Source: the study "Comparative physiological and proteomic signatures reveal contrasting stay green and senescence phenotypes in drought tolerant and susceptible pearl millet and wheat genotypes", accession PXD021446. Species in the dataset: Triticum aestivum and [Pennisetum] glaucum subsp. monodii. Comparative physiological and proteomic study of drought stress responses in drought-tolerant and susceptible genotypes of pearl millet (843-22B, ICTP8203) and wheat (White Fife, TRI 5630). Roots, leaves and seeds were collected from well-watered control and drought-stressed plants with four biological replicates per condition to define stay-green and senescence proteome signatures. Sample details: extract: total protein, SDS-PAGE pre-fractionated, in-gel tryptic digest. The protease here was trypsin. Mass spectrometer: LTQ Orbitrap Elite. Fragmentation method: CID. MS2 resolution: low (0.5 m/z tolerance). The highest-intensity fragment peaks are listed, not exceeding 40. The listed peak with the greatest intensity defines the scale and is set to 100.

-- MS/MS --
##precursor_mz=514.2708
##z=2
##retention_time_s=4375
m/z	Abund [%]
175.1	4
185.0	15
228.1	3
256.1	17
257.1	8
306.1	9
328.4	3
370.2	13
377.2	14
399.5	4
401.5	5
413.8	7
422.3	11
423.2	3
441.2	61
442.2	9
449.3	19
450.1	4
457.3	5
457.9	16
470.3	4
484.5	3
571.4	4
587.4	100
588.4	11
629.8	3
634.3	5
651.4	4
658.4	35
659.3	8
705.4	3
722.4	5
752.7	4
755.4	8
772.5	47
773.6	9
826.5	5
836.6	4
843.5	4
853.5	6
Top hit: [Acetyl]-AAANAPIAMR
ID confidence: confident, 99%
Modified residues: acetylation on the N-terminus; Matched intensity: 84%; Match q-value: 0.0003
Fragment ions: 175.1 y1+ | 306.1 y2+ | 377.2 y3+ | 587.4 y5+ | 658.4 y6+ | 772.5 y7+ | 843.5 y8+ | 422.3 y8++ | 457.9 y9++ | 185.0 b2+ | 256.1 b3+ | 370.2 b4+ | 441.2 b5+ | 651.4 b7+ | 722.4 b8+ | 853.5 b9+ | 755.4 y7-NH3+ | 826.5 y8-NH3+ | 634.3 b7-NH3+ | 705.4 b8-NH3+ | 228.1 a3+ | 442.2 b5+ M+1 | 588.4 y5+ M+1 | 659.3 y6+ M+1 | 773.6 y7+ M+1